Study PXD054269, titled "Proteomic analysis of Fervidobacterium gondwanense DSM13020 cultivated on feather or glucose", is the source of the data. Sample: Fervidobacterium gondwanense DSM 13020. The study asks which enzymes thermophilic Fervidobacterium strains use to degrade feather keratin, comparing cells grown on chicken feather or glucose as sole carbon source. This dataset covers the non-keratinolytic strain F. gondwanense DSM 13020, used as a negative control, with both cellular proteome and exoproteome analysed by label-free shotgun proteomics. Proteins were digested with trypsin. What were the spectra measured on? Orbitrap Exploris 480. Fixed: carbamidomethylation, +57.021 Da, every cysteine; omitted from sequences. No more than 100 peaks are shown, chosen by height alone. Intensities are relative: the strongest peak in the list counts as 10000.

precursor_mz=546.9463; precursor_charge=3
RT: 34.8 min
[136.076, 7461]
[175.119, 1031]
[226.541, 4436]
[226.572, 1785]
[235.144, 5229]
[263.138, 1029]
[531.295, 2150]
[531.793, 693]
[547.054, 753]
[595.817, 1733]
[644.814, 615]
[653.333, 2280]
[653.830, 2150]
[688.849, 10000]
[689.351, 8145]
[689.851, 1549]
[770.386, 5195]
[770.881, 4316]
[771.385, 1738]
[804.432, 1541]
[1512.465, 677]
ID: VYADETRPYLQGAR [0.99]
Chemical formula: C72H111N21O23
Intensity explained: 88%
Backbone bonds with an ion: 7 of 13
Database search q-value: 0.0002
Source protein: Methylthioribose-1-phosphate isomerase (mtnA, A0A1M7RUE6)
Fragment ions: 688.85 y12^2+, 689.35 y12^2+ 13C, 136.08 imm. Y, 235.14 a2, 770.39 y13^2+, 770.88 y13^2+ 13C, 653.33 y11^2+, 531.30 y9^2+, 653.83 y11^2+ 13C, 771.39 y13^2+ 13C2, 595.82 y10^2+, 689.85 y12^2+ 13C2, 804.43 y7, 175.12 y1, 263.14 b2, 531.79 y9^2+ 13C, 644.81 y11-17^2+